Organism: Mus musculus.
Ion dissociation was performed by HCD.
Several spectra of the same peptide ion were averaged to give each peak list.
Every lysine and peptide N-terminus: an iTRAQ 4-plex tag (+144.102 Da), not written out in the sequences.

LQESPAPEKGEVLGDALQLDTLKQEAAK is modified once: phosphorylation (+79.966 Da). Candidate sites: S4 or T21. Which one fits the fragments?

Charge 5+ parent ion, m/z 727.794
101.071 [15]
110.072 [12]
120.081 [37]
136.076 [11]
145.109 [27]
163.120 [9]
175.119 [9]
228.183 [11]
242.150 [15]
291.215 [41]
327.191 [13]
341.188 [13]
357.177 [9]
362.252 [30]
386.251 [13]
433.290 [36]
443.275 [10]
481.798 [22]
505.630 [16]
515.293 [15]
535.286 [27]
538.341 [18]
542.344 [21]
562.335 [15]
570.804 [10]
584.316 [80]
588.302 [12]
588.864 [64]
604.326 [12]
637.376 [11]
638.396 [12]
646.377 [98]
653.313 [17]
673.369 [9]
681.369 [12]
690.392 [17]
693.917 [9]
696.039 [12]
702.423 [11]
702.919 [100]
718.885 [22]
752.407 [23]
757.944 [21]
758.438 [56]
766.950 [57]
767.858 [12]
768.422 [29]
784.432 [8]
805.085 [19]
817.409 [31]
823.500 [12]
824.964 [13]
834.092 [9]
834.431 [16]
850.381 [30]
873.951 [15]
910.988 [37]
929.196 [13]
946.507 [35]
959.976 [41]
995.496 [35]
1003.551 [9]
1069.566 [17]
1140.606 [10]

y8++ at 588.864, y9++ at 646.377 and y10++ at 702.919 can be matched with the modification on S4, but not with it on T21. The modification is assigned to S4: LQES[+79.9663]PAPEKGEVLGDALQLDTLKQEAAK.

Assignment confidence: 0.99
Fragment matches:
imm(Q) 101.071
cleaved tag 145.109
internal-LQ 242.150
y1+ 291.215
internal-QLD 357.177
y2+ 362.252
b2+ 386.251
y3+ 433.290
y6++ 481.798
b3+ 515.293
y7++ 538.341
y4+ 562.335
b4-H3PO4+ 584.316
y8++ 588.864
y9-H2O++ 637.376
y9++ 646.377
y5-NH3+ 673.369
b5-H3PO4+ 681.369
y5+ 690.392
y10-H2O++ 693.917
y10++ 702.919
b11-H3PO4++ 718.885
b6-H3PO4+ 752.407
y11-H2O++ 757.944
y11-NH3++ 758.438
y11++ 766.950
b12-H3PO4++ 768.422
internal-PEKGEV 784.432
b12++ 817.409
y12++ 823.500
b13-H3PO4++ 824.964
b6+ 850.381
b13++ 873.951
b15-H3PO4++ 910.988
y22+++ 929.196
b16-H3PO4++ 946.507
b15++ 959.976
b16++ 995.496